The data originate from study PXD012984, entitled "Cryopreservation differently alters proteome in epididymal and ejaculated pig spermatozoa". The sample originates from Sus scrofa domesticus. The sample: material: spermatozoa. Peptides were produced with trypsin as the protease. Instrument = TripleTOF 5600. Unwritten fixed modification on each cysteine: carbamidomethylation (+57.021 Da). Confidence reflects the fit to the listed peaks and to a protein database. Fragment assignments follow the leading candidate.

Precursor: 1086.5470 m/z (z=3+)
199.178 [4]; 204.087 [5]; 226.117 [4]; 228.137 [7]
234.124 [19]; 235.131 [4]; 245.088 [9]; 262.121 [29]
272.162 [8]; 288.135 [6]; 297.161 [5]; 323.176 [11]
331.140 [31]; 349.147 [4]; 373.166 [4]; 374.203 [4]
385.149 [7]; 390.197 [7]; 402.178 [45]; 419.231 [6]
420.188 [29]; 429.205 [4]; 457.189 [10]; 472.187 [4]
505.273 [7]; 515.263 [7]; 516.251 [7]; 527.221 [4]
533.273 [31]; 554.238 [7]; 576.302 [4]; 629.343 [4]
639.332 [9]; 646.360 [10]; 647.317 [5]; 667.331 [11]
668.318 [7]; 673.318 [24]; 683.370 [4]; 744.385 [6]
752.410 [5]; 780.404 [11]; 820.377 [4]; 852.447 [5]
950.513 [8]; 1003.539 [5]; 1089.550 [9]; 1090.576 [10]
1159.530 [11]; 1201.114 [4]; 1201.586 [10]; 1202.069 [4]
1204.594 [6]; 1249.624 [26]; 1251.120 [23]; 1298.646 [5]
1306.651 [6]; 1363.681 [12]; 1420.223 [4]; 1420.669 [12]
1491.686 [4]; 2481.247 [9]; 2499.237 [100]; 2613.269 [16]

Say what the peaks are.
390.197 -> y3 +NEK | 673.318 -> y6 +PAD | 820.377 -> y7 +F | 1089.550 -> y9 +RL | 1204.594 -> y10 +D | 667.331 -> y11²⁺ +E | 1420.669 -> y12 +S | 1491.686 -> y13 +A | 1201.114 -> y22²⁺ | 1249.624 -> y23²⁺ +P | 1306.651 -> y24²⁺ +N | 262.121 -> b2 +NF | 349.147 -> b3 +S | 420.188 -> b4 +A | 533.273 -> b5 +I | 646.360 -> b6 +I | 373.166 -> y3-NH3 | 2481.247 -> y23-NH3 | 245.088 -> b2-NH3 | 331.140 -> b3-H2O | 402.178 -> b4-H2O | 515.263 -> b5-H2O | 516.251 -> b5-NH3 | 234.124 -> a2 | 226.117 -> internal-PQ | 228.137 -> internal-IN | 272.162 -> internal-SAI | 419.231 -> internal-FSAI | 457.189 -> internal-PQAC | 554.238 -> internal-PPQAC

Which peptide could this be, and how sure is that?
NFSAIINPPQACILAVGASEDRLFPADNEK
Reliability: high
Other possibilities: none close

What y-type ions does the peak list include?
y3, y6, y7, y9, y10, y11, y12, y13, y22, y23 and y24.